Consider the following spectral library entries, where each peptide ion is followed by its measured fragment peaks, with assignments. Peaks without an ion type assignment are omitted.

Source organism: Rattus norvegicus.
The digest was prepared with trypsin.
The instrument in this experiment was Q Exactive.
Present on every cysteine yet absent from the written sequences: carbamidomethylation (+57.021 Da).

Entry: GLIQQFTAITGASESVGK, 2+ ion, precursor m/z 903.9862
129.102	13	y1-H2O
171.113	20	b2
204.134	26	y2
242.150	38	internal IQ
257.124	31	internal QQ
284.197	21	b3
370.208	16	internal IQQ
390.236	20	y4
412.258	11	b4
519.278	11	y5
540.316	12	b5
606.308	32	y6
677.344	11	y7
734.367	59	y8
835.414	100	y9
948.499	56	y10
1019.534	54	y11
1120.584	89	y12
1267.648	85	y13
1378.685	29	y14-NH3
1395.707	45	y14
1505.755	50	y15-H2O
How sure: almost certain, 99%

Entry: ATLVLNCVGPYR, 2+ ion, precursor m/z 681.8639
136.076	8	imm(Y)
145.097	6	a2
155.081	8	b2-H2O
173.092	13	b2
175.119	6	y1
185.165	15	internal LV-CO
213.160	9	internal LV
215.139	6	internal TL
268.165	65	b3-H2O
286.176	20	b3
357.250	8	a4
367.235	3	b4-H2O
385.244	11	b4
418.209	3	y3-NH3
435.236	8	y3
475.232	6	y4-NH3
492.256	29	y4
591.324	13	y5
751.354	18	y6
848.366	5	y7-NH3
865.397	68	y7
961.455	5	y8-NH3
978.481	100	y8
1077.550	42	y9
1190.633	14	y10
How sure: almost certain, 99%

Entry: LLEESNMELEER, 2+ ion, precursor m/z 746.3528
175.119	31	y1
199.181	85	a2
227.176	56	b2
304.161	17	y2
546.286	19	y4
675.332	26	y5
806.361	24	y6
920.410	47	y7
1007.450	81	y8
1136.486	71	y9
1247.515	20	y10-H2O
1265.529	100	y10
How sure: almost certain, 99%

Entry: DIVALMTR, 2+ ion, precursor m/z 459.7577
72.081	17	imm(V)
86.097	100	imm(L/I)
88.040	5	a1
143.118	9	internal VA-CO
158.093	4	y1-NH3
171.113	5	internal VA
175.119	13	y1
201.123	52	a2
229.118	20	b2
276.167	19	y2
328.187	5	b3
407.205	5	y3
520.293	14	y4
591.326	30	y5
690.396	38	y6
How sure: almost certain, 99%